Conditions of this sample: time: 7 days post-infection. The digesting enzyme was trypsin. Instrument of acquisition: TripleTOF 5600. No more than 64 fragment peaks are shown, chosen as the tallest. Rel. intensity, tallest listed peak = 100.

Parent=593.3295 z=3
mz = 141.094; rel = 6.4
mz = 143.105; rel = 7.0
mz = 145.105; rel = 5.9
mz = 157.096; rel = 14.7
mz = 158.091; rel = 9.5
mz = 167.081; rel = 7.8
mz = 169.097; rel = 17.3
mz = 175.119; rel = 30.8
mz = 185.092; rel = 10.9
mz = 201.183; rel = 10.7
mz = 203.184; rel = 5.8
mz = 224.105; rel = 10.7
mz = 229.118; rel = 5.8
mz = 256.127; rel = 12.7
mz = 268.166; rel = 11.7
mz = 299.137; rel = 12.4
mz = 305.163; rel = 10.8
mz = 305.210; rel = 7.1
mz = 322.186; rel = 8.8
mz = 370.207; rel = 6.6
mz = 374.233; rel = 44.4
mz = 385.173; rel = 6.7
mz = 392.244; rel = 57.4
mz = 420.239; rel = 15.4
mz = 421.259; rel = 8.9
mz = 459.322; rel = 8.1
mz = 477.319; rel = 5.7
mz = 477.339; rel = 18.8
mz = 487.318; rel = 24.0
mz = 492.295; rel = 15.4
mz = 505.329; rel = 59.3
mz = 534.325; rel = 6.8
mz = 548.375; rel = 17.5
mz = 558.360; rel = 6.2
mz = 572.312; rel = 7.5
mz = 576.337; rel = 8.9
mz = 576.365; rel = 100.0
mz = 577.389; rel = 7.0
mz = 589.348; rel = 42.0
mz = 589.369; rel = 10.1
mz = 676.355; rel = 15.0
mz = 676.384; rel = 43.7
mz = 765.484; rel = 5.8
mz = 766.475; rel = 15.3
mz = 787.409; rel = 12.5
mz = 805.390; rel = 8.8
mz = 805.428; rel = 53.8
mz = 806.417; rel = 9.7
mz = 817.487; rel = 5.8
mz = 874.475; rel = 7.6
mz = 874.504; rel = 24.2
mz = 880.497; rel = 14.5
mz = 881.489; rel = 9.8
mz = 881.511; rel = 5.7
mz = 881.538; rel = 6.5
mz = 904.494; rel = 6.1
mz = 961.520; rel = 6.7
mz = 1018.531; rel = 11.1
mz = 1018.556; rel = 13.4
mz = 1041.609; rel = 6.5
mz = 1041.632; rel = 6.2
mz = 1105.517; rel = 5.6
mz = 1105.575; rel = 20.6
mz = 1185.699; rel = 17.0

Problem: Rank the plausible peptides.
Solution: [iTRAQ8plex]-SLAPSGGVESPAVFR - almost certain, 99%

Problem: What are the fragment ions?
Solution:
int GV: 157.096
y1-17: 158.091
int PS-18: 167.081
int AP: 169.097
y1: 175.119
int PS: 185.092
int VE: 229.118
int PAV: 268.166
int PSGG: 299.137
y2-17: 305.163
y2: 322.186
int ESPA: 385.173
b1: 392.244
y3: 421.259
a2: 477.339
b2-18: 487.318
y4: 492.295
b2: 505.329
a3: 548.375
b3-18: 558.360
y5-17: 572.312
b3: 576.365
y5: 589.348
y6: 676.384
y7-18: 787.409
y7: 805.428
b6: 817.487
b7: 874.504
y8: 904.494
y9: 961.520
y10: 1018.531
y11: 1105.575

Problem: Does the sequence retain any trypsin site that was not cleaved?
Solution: Zero missed sites.